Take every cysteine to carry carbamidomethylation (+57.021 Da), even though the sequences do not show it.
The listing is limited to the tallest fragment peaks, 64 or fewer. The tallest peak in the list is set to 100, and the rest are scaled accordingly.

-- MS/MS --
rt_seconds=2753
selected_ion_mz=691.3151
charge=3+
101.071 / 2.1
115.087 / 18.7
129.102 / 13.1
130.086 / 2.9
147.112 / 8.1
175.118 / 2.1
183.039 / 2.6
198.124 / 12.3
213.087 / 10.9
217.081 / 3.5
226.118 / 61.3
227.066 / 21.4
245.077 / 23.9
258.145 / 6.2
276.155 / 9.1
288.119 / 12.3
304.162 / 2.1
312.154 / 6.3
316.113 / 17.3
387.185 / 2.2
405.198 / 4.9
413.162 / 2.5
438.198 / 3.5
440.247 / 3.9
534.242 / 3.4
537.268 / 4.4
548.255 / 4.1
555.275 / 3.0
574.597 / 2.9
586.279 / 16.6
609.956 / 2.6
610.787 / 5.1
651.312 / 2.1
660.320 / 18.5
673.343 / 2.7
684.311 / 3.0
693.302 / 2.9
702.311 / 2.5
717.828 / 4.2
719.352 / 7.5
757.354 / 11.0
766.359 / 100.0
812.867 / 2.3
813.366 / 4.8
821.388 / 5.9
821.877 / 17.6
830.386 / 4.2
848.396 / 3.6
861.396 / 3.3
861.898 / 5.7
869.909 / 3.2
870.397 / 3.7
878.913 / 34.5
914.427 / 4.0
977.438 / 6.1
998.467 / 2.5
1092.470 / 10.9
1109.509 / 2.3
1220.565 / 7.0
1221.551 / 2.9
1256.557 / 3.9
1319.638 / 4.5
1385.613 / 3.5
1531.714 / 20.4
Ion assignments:
y1 +K	147.11
y2 +E	276.16
y3 +E	405.20
y4 +E	534.24
y6 +GK	719.35
y7 +E	848.40
y8 +E	977.44
y9 +D	1092.47
y10 +K	1220.57
y10 2+	610.79
y11 +V	1319.64
y11 2+	660.32
y12 2+ +D	717.83
y13 +P	1531.71
y13 2+	766.36
y14 2+ +Q	830.39
y15 2+ +P	878.91
y15 3+	586.28
y16 2+ +A	914.43
y16 3+	609.96
b2 +(fo)-TD	245.08
b3 +A	316.11
b4 +P	413.16
b10 2+	548.26
y1-H2O	129.10
y1-NH3	130.09
y2-H2O	258.15
y3-H2O	387.19
y11-H2O 2+	651.31
y13-H2O 2+	757.35
y14-H2O 2+	821.39
y14-NH3 2+	821.88
y15-H2O 2+	869.91
y15-NH3 2+	870.40
b2-H2O	227.07
a2	217.08
a3	288.12
PQ-CO internal	198.12
PD internal	213.09
PQ internal	226.12
PDV internal	312.15
PQPD internal	438.20
PDVK internal	440.25
PQPDV internal	537.27
PDVKD internal	555.28
immonium Q	101.07
Candidates, best first:
1. (fo)-TDAPQPDVKDEEGKEEEK: 0.80
2. T(fo)DAPQPDVKDEEGKEEEK: 0.05
The site of the modification is ambiguous.
Protein: Calnexin (Canx, P35564); Measured neutral mass: 2070.923 Da

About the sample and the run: Source organism: Mus musculus. Experimental condition: genotype: wild type; material: spleen; extract: integral membrane fraction (carbonate-extracted); time: adult. Enzyme: trypsin.